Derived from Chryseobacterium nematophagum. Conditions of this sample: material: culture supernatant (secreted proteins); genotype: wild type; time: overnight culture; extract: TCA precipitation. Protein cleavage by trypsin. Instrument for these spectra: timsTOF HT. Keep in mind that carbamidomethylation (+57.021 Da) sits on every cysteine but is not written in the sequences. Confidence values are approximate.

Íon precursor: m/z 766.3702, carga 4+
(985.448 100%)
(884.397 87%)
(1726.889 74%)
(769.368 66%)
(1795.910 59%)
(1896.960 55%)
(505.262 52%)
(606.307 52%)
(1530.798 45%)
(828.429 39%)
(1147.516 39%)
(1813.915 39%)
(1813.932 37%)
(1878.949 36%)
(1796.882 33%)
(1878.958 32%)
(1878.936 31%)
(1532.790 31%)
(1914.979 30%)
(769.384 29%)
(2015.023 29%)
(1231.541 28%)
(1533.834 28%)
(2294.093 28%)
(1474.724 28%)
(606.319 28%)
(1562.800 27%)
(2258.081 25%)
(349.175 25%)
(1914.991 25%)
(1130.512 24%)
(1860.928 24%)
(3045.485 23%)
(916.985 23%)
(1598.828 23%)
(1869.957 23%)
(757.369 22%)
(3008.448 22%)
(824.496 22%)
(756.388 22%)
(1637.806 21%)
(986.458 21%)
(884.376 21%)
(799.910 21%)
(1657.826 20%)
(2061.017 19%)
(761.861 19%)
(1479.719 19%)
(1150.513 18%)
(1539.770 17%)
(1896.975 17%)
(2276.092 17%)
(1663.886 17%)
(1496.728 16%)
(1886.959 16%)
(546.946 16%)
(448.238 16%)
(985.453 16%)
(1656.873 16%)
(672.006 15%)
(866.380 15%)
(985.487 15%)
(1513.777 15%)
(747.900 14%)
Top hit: VTVKPNGKPVM[+15.9949]ENTSGASTYTDYTGVN[+0.9840]SK
Probability: 95%
Mods: oxidation on M11 and deamidation on N27 | Elemental formula: C130H208N34O49S | Calculated mass: 3061.4550 Da | Mass error: -1.1 ppm | Backbone bonds with an ion: 14 of 28 | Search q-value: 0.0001 | Measured neutral mass: 3061.452 Da
Fragment assignments: 985.45 is y9; 884.40 is y8; 1726.89 is b17; 769.37 is y7; 1795.91 is b18-H2O; 1896.96 is b19-H2O; 505.26 is y5; 606.31 is y6; 828.43 is b16++; 1813.92 is b18; 1796.88 is b18-NH3; 1914.98 is b19; 1231.54 is y11-H2O; 2294.09 is b22; 349.18 is y3; 1130.51 is y10-H2O; 1598.83 is b15; 824.50 is b8; 756.39 is b14++; 1637.81 is b16-H2O; 986.46 is y9 isotope; 799.91 is b15++; 2061.02 is b20-NH3; 761.86 is prec-H2O++++; 2276.09 is b22-H2O; 1886.96 is a19; 448.24 is y4; 866.38 is y8-H2O